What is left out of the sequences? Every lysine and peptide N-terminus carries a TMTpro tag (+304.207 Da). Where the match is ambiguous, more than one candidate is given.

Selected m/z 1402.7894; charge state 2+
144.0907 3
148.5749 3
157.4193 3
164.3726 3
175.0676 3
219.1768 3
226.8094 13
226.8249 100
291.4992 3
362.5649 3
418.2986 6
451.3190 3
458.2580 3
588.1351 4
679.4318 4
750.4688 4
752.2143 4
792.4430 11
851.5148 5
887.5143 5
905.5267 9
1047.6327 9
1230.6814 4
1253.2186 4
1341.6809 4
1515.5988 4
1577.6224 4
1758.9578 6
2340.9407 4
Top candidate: IADTSLPLDELVADPVTAVEK
ID confidence: 90%
Not ruled out: none
Modified residues: only the fixed ones
Chemical formula: C113[13C]14H212N24[15N]4O41
Calculated monoisotopic mass: 2803.5716 Da
Error: -2.6 ppm
Explained intensity: 26%
Cleavages seen: 9 of 20
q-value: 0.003
Neutral mass: 2803.564 Da
Order not shown by the fragments: A2-S5, P7-D9, E10-D14, P15-V16, V19-E20
Peak assignments:
b1	418.2986
y1	451.3190
y3	679.4318
y4	750.4688
b5	792.4430
y5	851.5148
b6-H2O	887.5143
b6	905.5267
y7	1047.6327
b9	1230.6814

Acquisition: Enzyme: trypsin. Instrument of acquisition: Orbitrap Fusion Lumos.